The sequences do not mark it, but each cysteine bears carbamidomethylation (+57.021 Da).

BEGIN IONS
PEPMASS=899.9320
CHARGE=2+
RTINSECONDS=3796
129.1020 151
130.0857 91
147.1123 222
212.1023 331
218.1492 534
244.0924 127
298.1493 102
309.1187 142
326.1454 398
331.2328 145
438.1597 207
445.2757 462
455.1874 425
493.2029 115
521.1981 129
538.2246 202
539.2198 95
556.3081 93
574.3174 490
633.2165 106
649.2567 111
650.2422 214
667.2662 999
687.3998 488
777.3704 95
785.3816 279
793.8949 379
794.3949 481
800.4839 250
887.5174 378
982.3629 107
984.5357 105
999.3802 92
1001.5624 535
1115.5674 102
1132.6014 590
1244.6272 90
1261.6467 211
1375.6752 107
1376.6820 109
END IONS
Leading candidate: [Gln->pyro-Glu]-QTPNNEMNSLLENIAK (prob. 99%)
Mods: cyclisation to pyroglutamate on the N-terminus
Elemental formula: C75H123N21O28S
Calculated mass: 1797.8567 Da
Share of listed intensity explained: 91%
Cleavages seen: 13 of 15
Species: Homo sapiens
Neutral mass: 1797.849 Da
Explained peaks:
147.1123,y(1)
218.1492,y(2)
331.2328,y(3)
445.2757,y(4)
574.3174,y(5)
687.3998,y(6)
800.4839,y(7)
887.5174,y(8)
1001.5624,y(9)
1132.6014,y(10)
1261.6467,y(11)
1375.6752,y(12)
793.8949,y(14)(2+)
538.2246,b(5)
667.2662,b(6)
999.3802,b(9)
129.1020,y(1)-H2O
130.0857,y(1)-NH3
556.3081,y(5)-H2O
984.5357,y(9)-NH3
1115.5674,y(10)-NH3
785.3816,y(14)-NH3(2+)
521.1981,b(5)-NH3
649.2567,b(6)-H2O
650.2422,b(6)-NH3
982.3629,b(9)-NH3
212.1023,int. PN
244.0924,int. NE
326.1454,int. PNN
455.1874,int. PNNE
794.3949,y(14)(2+) isotope
1376.6820,y(12) isotope

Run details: Species: Homo sapiens. Proteins were cut into peptides with trypsin. Fragmentation method: HCD.